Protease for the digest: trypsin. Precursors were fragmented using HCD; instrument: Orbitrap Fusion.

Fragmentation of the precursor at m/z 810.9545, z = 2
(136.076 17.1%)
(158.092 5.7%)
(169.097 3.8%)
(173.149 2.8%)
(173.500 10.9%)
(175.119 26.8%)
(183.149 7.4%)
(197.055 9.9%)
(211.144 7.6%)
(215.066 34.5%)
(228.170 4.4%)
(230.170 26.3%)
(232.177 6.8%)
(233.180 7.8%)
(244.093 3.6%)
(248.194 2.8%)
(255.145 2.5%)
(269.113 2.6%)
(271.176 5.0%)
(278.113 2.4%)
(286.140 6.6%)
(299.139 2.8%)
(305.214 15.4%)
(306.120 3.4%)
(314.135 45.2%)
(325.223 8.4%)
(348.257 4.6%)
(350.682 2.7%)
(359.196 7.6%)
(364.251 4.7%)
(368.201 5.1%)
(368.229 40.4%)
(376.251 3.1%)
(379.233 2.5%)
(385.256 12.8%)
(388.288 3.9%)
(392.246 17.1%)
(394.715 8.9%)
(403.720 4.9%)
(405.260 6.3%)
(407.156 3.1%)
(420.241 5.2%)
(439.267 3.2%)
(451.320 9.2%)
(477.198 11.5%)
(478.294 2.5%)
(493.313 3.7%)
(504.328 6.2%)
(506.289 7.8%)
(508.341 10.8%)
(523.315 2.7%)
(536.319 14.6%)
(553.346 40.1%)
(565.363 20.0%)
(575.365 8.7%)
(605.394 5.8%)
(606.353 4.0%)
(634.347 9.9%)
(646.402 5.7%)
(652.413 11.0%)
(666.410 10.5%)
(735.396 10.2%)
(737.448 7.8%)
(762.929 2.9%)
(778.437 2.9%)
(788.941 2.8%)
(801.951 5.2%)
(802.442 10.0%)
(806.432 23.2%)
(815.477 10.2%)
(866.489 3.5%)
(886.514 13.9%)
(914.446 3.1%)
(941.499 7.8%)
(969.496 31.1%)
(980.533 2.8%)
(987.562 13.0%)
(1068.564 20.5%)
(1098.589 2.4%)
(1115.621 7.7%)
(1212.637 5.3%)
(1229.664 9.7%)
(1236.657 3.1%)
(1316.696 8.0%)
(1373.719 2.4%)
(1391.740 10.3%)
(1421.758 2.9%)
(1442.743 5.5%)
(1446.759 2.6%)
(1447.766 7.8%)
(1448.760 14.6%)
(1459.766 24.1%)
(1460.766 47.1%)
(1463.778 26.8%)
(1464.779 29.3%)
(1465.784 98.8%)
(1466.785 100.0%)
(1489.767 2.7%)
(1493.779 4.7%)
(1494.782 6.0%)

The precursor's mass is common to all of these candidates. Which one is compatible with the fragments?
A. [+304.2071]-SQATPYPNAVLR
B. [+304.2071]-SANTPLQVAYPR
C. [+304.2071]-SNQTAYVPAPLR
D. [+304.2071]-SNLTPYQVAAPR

Answer: C
Matched b and y fragment ions: 3 for A, 4 for B, 17 for C and 6 for D.

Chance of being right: 0.99
Peak labels: {"136.076": "immonium Y", "158.092": "y1-NH3+", "175.119": "y1+", "271.176": "y2-NH3+", "305.214": "whole tag", "364.251": "a1+", "368.229": "y3-NH3+", "379.233": "int PAPL", "385.256": "y3+", "392.246": "b1+", "439.267": "y4-NH3+", "478.294": "a2+", "506.289": "b2+", "536.319": "y5-NH3+", "553.346": "y5+", "606.353": "a3+", "634.347": "b3+", "652.413": "y6+", "735.396": "b4+", "778.437": "a5+", "801.951": "parent-H2O++", "802.442": "parent-NH3++", "806.432": "b5+", "815.477": "y7+", "886.514": "y8+", "941.499": "a6+", "969.496": "b6+", "987.562": "y9+", "1068.564": "b7+", "1098.589": "y10-NH3+", "1115.621": "y10+", "1212.637": "y11-NH3+", "1229.664": "y11+", "1236.657": "b9+"}